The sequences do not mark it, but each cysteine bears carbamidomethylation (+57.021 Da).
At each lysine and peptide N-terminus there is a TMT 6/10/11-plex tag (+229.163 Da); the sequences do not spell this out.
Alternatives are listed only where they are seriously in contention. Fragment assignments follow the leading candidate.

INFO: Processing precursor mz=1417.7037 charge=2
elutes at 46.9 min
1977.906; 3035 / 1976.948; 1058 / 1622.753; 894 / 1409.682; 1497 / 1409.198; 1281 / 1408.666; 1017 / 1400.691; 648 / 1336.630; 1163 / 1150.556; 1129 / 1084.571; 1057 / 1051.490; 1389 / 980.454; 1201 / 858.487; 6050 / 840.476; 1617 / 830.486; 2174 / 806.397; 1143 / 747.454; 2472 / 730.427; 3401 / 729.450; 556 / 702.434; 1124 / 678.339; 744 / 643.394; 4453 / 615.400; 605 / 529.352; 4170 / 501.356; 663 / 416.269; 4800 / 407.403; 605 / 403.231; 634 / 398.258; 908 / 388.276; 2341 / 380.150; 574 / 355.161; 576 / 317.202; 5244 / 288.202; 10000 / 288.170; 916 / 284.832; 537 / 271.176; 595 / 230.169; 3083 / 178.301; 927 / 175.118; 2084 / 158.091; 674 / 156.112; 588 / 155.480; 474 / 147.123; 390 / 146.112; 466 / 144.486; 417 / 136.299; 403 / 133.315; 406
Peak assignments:
- 158.091: y1-17
- 175.118: y1
- 230.169: intact tag
- 271.176: y2-17
- 288.202: y2
- 317.202: b1
- 355.161: QPE internal
- 388.276: a2
- 398.258: b2-18
- 403.231: y3
- 416.269: b2
- 501.356: a3
- 529.352: b3
- 615.400: a4
- 643.394: b4
- 678.339: y6
- 702.434: a5
- 730.427: b5
- 806.397: y7
- 830.486: a6
- 840.476: b6-18
- 858.487: b6
- 980.454: y9
- 1051.490: y10
- 1084.571: b8
- 1150.556: y11
- 1336.630: y13
- 1409.198: prec-17(2+)
- 1622.753: y16
Matches:
1. SVLNSQPEQTNAGEVASSQSSTDLR (near certain)
Modifications: only the fixed ones; Elemental formula: C112[13C]4H193N34[15N]O47; Theoretical neutral mass: 2833.3893 Da; Error: +1.3 ppm; Explained intensity: 79%; Protein match: Histone-lysine N-methyltransferase NSD3 (Nsd3, Q6P2L6); Position in protein: 424-448; Species: Mus musculus

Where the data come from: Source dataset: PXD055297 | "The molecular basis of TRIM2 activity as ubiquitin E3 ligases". Organisms in this study: Homo sapiens and Mus musculus. Lysis, reduction/alkylation, SP3 trypsin digestion, TMT isobaric labelling, pooling, offline high pH reversed-phase fractionation; nanoLC C18 with DDA on Orbitrap Fusion Lumos, positive mode. Experimental condition: method: TMT isobaric labelling, high pH reversed-phase fractionation, nanoLC-MS/MS DDA; fraction: fraction 7. Proteins were cut into peptides with trypsin. The experiment used HCD for fragmentation.